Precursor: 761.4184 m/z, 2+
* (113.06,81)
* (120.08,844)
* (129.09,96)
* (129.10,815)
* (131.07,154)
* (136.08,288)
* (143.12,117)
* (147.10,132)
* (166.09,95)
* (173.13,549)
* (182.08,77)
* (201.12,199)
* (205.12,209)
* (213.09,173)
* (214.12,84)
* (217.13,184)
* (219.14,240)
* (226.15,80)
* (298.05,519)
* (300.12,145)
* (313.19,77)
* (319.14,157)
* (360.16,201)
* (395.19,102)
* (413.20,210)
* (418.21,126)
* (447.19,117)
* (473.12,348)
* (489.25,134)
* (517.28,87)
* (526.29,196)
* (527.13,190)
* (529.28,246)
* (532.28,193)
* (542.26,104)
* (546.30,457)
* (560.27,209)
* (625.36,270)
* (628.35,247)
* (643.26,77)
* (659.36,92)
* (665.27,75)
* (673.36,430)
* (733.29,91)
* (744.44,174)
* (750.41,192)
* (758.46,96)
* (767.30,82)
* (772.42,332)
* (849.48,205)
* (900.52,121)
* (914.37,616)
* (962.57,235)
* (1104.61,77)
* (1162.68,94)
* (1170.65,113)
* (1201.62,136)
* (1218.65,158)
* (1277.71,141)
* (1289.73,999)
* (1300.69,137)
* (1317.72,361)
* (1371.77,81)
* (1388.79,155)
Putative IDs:
1. FPDSLIVKGFNVVS (confident, 99%)
Elemental formula: C72H112N16O20
Calculated monoisotopic mass: 1520.8239 Da
Precursor error: -1.1 ppm
Explained intensity: 50%
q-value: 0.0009
Source protein: Metalloreductase STEAP2 (STEAP2, Q8NFT2)
Location: 137-150
Observed mass: 1520.822 Da
Ion assignments:
mz,ion
120.08,imm. F
205.12,y2
217.13,a2
300.12,int PDS
313.19,int NVV
319.14,int GFN
360.16,b3
413.20,int PDSL
418.21,int GFNV
447.19,b4
526.29,int PDSLI
532.28,a5
542.26,b5-H2O
560.27,b5
625.36,int PDSLIV
659.36,b12(2+)
673.36,b6
750.41,y7
772.42,b7
849.48,y8
900.52,b8
962.57,y9
1104.61,b10
1162.68,y11
1201.62,b11-NH3
1218.65,b11
1277.71,y12
1289.73,a12
1300.69,b12-NH3
1317.72,b12

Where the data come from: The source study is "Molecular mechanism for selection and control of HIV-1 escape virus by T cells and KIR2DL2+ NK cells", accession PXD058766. Organisms in this study: Homo sapiens and Human immunodeficiency virus 1. Sample details: strain: CD4.221-C*12:02; material: B lymphoblastoid cells; treatment: HIV-1 NL4-3 PolV472A infection; genotype: virus Pol V472A mutant; time: 3 days post infection; extract: HLA class I peptides (W6/32 immunoprecipitation); fraction: even fraction pool. Enzyme field: none; sample not digested. The spectra were recorded on Q Exactive HF.